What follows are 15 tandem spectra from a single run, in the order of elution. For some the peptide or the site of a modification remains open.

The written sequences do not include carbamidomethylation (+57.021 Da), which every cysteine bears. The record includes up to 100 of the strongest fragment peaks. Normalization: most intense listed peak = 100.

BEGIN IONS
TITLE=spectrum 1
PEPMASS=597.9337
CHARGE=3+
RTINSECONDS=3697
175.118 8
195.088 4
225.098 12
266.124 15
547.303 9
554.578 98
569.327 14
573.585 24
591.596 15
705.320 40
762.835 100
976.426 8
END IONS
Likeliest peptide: AGHDNYRPCGDQLMR via the M+2 peak [0.90]
Molecular formula: C72H112N26O24S2
Calculated mass: 1788.7784 Da
Bonds covered: 7 of 14
Order taken from the database: N5-R7, P8-D11, Q12-M14
Fragment annotation:
175.118	y1
195.088	int(GH)
266.124	b3
547.303	y4
554.578	y13^3
573.585	y14^3
591.596	parent-17^3
705.320	y11^2
762.835	y12^2
976.426	y8

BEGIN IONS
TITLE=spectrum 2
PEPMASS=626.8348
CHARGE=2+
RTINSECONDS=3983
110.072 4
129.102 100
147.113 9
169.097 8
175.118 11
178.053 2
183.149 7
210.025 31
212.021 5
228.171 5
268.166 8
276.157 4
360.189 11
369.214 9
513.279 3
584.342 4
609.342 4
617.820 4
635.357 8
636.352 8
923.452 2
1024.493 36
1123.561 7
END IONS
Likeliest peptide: KVTGFSNIEEK via the M+1 peak [0.99]
Molecular formula: C55H90N14O19
Calculated mass: 1250.6507 Da
Bonds covered: 5 of 10
Order taken from the database: G4-E9
Fragment annotation:
129.102	y1-18
147.113	y1
228.171	b2
276.157	y2
369.214	b4-17
617.820	parent-17^2
923.452	y8
1024.493	y9
1123.561	y10

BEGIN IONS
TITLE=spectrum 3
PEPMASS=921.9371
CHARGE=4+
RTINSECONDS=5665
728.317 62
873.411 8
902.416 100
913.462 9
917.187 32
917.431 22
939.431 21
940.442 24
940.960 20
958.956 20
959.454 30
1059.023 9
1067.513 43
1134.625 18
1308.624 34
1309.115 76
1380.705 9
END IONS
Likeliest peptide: SERPEEPNKPSDAESLLPVDEHVEEGHDAEGRK via the M+2 peak [0.60]
Fragment annotation:
728.317	b6
902.416	y16^2
917.187	parent-17^4
917.431	parent-17^4+i
939.431	b8
940.442	b17^2
958.956	y17^2
959.454	y17^2+i
1059.023	y19^2
1067.513	b9
1308.624	y24^2
1309.115	y24^2+i

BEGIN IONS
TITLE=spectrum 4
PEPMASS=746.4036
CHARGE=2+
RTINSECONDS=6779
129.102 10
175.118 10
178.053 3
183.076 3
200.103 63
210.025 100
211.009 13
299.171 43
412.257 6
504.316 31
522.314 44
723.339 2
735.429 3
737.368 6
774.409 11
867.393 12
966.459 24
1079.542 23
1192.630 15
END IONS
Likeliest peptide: AQVILVDDDPHLR via the M+1 peak [0.98]
Molecular formula: C65H107N19O21
Calculated mass: 1489.7889 Da
Bonds covered: 7 of 12
Order taken from the database: A1-Q2, P10-L12
Fragment annotation:
175.118	y1
183.076	b2-17
200.103	b2
299.171	b3
412.257	b4
522.314	y4
867.393	y7
966.459	y8
1079.542	y9
1192.630	y10

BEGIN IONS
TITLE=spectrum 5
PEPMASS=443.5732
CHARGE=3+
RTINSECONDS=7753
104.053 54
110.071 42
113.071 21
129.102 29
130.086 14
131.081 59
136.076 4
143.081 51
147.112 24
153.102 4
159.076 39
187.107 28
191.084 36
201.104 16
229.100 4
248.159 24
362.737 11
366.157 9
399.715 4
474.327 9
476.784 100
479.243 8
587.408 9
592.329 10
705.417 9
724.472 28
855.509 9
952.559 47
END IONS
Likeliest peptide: ASAM[+15.9949]PMHILLTK [0.80]; or ASSMPMHILLTK [0.05]
Another sequence also explains some of the peaks.
Fragment annotation under the best match:
104.053	imm. M
110.071	imm. H
129.102	y1-18
130.086	y1-17
131.081	a2
147.112	y1
159.076	b2
201.104	int(PM-28)
229.100	int(PM)
248.159	y2
362.737	y6^2
366.157	int(PMH)
474.327	y4
476.784	y8^2
479.243	int(PMHI)
587.408	y5
592.329	int(PMHIL)
724.472	y6
855.509	y7
952.559	y8

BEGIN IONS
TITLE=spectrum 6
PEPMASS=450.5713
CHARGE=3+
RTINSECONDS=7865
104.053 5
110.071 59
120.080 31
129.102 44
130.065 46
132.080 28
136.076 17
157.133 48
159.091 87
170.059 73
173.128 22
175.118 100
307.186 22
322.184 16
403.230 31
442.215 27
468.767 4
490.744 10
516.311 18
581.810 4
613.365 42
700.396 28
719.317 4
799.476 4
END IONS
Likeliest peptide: WPEHVSPLLDR via the M+1 peak [0.99]
Molecular formula: C62H93N17O17
Calculated mass: 1347.6935 Da
Bonds covered: 7 of 10
Order taken from the database: P2-E3, H4-V5, L9-D10
Fragment annotation:
110.071	imm. H
159.091	imm. W
175.118	y1
307.186	y5^2
403.230	y3
468.767	y8^2
516.311	y4
581.810	y10^2
613.365	y5
700.396	y6

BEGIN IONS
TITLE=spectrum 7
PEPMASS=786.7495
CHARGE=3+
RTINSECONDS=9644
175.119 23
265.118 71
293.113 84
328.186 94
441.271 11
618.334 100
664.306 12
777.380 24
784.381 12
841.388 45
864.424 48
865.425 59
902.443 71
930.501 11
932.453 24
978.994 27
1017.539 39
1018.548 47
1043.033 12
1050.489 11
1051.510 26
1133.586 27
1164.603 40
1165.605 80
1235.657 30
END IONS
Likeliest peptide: VLDLIGNNAPDPHASLHSAFLR via the M+1 peak [0.90]
Molecular formula: C105H165N31O31
Calculated mass: 2356.2288 Da
Bonds covered: 6 of 21
Order taken from the database: V1-D3, G6-D11, P12-A14, S15-L21
Fragment annotation:
175.119	y1
328.186	b3
441.271	b4
618.334	y11^2
865.425	y16-17^2
902.443	y17^2
930.501	y8
1235.657	y11

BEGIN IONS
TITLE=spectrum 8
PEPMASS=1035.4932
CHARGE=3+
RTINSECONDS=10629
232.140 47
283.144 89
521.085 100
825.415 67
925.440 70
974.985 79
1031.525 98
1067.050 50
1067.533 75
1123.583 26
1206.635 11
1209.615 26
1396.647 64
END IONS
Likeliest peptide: FYGSDDGDLALVAEPSQVHRLPWSDDGR via the M+2 peak [0.90]
Molecular formula: C136H200N38O46
Calculated mass: 3101.4479 Da
Bonds covered: 9 of 27
Order taken from the database: F1-Y2, G3-D6, G7-D8, A13-E14, P15-D26, G27-R28
Fragment annotation:
232.140	y2
283.144	a2
825.415	y14^2
925.440	y16^2
974.985	y17^2
1031.525	y18^2
1067.050	y19^2
1123.583	y20^2
1209.615	y22^2
1396.647	y26^2

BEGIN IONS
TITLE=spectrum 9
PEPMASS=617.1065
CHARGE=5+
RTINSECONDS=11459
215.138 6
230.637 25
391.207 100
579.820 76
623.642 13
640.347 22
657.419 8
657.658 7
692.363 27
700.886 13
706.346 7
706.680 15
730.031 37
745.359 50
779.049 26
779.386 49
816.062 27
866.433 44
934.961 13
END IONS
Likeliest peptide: RFSPEQFAFTHTDDLEPFRGVLGQER via the M+2 peak [0.90]
Molecular formula: C138H203N39O42
Calculated mass: 3078.4948 Da
Bonds covered: 8 of 25
Order taken from the database: R1-S3, P4-Q6, F9-T10, T12-D14, L15-E16, P17-R26
Fragment annotation:
391.207	b3
579.820	y10^2
623.642	y16^3
692.363	y12-17^2
700.886	y12^2
706.346	y18^3
706.680	y18^3+i
730.031	y19^3
745.359	b6
779.049	y20^3
779.386	y20^3+i
866.433	y15^2
934.961	y16^2

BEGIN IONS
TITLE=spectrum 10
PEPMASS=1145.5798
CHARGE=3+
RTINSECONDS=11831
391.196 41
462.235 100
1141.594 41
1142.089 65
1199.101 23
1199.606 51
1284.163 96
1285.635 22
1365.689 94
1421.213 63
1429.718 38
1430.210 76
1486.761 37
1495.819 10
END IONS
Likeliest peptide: LYNAIQ[+0.9840]YGIDGNGLIDYDEVERLAVEHKPK via the M+1 peak [0.50]; or LYNAIQYGIDGNGLIDYDEVERLAVEHKPK via the M+2 peak [0.10]
Either deamidation, or the instrument picked a heavier isotope.
Fragment annotation under the best match:
391.196	b3
462.235	b4
1141.594	y20^2
1142.089	y20^2+i
1199.101	y21^2
1199.606	y21^2+i
1284.163	y23^2
1365.689	y24^2
1421.213	y25-18^2
1430.210	y25^2
1486.761	y26^2

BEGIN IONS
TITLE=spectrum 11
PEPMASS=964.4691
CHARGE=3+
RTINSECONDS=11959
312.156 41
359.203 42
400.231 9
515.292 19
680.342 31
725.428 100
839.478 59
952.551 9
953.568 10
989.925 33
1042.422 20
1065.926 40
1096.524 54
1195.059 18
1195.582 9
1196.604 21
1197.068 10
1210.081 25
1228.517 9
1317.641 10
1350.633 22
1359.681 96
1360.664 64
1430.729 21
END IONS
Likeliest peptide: GLAGAESIFEQLDEAPEVDTGTVEKER via the M+1 peak [0.60]
Fragment annotation:
680.342	y12^2
1096.524	y19^2
1359.681	y12
1360.664	y25^2
1430.729	y13

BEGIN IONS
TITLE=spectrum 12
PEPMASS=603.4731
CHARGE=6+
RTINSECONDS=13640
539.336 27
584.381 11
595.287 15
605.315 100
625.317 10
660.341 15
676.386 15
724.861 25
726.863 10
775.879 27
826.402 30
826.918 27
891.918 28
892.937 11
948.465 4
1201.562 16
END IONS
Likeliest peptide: GIPVDVHKEEGVSAAEVIMTVLHAGGKFDDNSYK via the M+3 peak [0.60]
Fragment annotation:
775.879	y14^2
826.402	y15^2
891.918	y16^2
948.465	y17^2

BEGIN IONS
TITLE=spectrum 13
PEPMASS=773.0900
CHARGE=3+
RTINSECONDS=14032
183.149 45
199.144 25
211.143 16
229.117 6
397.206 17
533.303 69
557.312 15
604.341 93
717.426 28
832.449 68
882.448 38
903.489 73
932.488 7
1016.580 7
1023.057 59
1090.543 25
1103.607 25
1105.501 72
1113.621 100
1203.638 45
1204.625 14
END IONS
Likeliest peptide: SAIGGFGGSLKDLPLADLASAVTR via the M+1 peak [0.85]; or SAIGGFGGSLKDLPLADLASAISR via the M+1 peak [0.05]
Another sequence also explains some of the peaks.
Molecular formula: C102H170N28O33
Calculated mass: 2315.2485 Da
Bonds covered: 9 of 23
Order taken from the database: S1-I3, G4-D12, S20-R24
Fragment annotation under the best match:
183.149	int(LP-28)
211.143	int(LP)
229.117	int(DL)
397.206	int(PLAD)
533.303	y5
557.312	y11^2
604.341	y6
717.426	y7
832.449	y8
903.489	y9
1016.580	y10
1023.057	y21^2
1090.543	b12
1113.621	y11
1203.638	b13

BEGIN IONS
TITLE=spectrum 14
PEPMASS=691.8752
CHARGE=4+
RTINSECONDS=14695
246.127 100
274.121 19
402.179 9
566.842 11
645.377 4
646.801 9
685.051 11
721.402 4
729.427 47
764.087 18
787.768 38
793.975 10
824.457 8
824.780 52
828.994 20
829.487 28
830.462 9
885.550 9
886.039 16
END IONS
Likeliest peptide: CLQAGANDYLAKPIDLDRLFSLIR via the M+2 peak [0.90]
Molecular formula: C123H200N34O36S
Calculated mass: 2761.4585 Da
Bonds covered: 7 of 23
Order taken from the database: C1-L2, G5-A6, N7-L10, A11-K12, P13-D15, L16-R24
Fragment annotation:
246.127	a2
274.121	b2
402.179	b3
566.842	y9^2
721.402	y18^3
729.427	y12^2
764.087	y20^3
787.768	y21^3
828.994	y14^2
830.462	y22^3

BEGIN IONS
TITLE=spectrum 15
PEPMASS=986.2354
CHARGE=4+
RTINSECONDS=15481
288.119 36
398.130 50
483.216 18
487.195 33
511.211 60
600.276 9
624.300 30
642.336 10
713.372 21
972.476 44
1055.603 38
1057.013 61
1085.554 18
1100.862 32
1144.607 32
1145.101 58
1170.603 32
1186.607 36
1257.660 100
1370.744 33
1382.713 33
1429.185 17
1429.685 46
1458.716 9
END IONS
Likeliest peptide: GNDGALILTDLPFMAHATPEQAFANSATLMQAGAHMVK via the M+2 peak [0.50]; or GN[+0.9840]DGALILTDLPFMAHATPEQAFANSATLMQAGAHMVK via the M+1 peak [0.05]
Either deamidation, or the instrument picked a heavier isotope.
Fragment annotation under the best match:
398.130	b5-17
511.211	b6-17
624.300	b7-17
642.336	y6
713.372	y7
972.476	y9
1085.554	y10
1186.607	y11
1257.660	y12
1429.185	y27^2
1429.685	y27^2+i
1458.716	b14

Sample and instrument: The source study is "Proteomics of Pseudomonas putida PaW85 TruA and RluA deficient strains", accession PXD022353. Sample origin: Pseudomonas putida KT2440. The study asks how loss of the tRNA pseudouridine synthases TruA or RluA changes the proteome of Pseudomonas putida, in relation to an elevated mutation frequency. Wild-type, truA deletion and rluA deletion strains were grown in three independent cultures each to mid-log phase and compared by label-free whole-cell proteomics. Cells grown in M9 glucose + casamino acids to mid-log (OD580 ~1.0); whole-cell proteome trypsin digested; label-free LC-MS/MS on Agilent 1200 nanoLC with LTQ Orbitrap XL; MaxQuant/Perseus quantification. Sample details: strain: PaW85 (KT2440 isogenic); material: whole cells; genotype: wild type; medium: M9 glucose + casamino acids; time: mid-log phase. enzyme=trypsin. MS used: LTQ Orbitrap XL.